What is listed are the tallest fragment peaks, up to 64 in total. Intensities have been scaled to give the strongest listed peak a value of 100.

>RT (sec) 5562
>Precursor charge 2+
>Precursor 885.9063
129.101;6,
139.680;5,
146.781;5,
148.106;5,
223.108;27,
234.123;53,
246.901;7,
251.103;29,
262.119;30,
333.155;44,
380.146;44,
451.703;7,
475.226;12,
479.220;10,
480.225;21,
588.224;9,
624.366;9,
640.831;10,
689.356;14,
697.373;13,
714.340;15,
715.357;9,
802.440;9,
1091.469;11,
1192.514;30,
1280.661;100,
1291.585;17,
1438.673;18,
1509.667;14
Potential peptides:
  (cam)-GFAFVTFDDHDTVDK: 0.70
Observed mass: 1769.798 Da
Fragment assignments: 129.101 = y1-H2O+ | 234.123 = a2+ | 262.119 = b2+ | 333.155 = b3+ | 480.225 = b4+ | 714.340 = y6+ | 1091.469 = y9+ | 1192.514 = y10+ | 1291.585 = y11+ | 1509.667 = b13+

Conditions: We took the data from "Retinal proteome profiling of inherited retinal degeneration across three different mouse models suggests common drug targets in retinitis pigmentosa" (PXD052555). Species of origin: Mus musculus. Frozen retinas ground in liquid nitrogen, lysed in SDC buffer, reduced with TCEP, alkylated with chloroacetamide, digested with Lys-C and trypsin, desalted on C18; label-free DDA LC-MS/MS on Q Exactive, MaxQuant/MaxLFQ quantification. Sample details: material: retina; genotype: wild type; health: healthy; time: postnatal day 38; setting: dark rearing to postnatal day 28, then cyclic light rearing for 9 days; sex: male. Digestion: trypsin. How were the spectra acquired? On Q Exactive, using HCD.